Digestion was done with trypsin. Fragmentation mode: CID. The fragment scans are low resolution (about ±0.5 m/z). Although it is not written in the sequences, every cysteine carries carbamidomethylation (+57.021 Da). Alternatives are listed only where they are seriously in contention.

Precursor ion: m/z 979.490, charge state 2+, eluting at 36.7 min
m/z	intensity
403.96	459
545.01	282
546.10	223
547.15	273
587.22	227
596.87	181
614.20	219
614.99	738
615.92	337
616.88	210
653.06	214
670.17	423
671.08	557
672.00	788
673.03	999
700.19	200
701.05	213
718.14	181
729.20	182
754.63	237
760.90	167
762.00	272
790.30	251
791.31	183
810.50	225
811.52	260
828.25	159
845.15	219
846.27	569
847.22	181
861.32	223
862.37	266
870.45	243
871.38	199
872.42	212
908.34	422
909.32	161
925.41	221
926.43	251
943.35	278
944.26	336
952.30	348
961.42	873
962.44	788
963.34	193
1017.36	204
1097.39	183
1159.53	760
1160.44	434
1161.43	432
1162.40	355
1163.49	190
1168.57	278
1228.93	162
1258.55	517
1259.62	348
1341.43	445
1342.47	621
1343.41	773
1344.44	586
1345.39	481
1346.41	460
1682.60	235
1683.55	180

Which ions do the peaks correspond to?
y7 790.30
y8 +A 861.32
y10^2 +NI 545.01
y11 +A 1159.53
y12 +V 1258.55
y16^2 862.37
b5 587.22
b6 +L 700.19
b8 +VA 870.45
b10 +NI 1097.39
b11 +A 1168.57
b16 1682.60
y11 M+1 1160.44
y12 M+1 1259.62
b16 M+1 1683.55

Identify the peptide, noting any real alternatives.
YASQHLVANIASTNPDTR
Confidence in the match: firm, 99%

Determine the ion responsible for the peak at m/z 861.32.
That's y8 at m/z 861.32, in other words the last 8 residues (ASTNPDTR), charge 1+.

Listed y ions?
y7, y8, y10, y11, y12 and y16.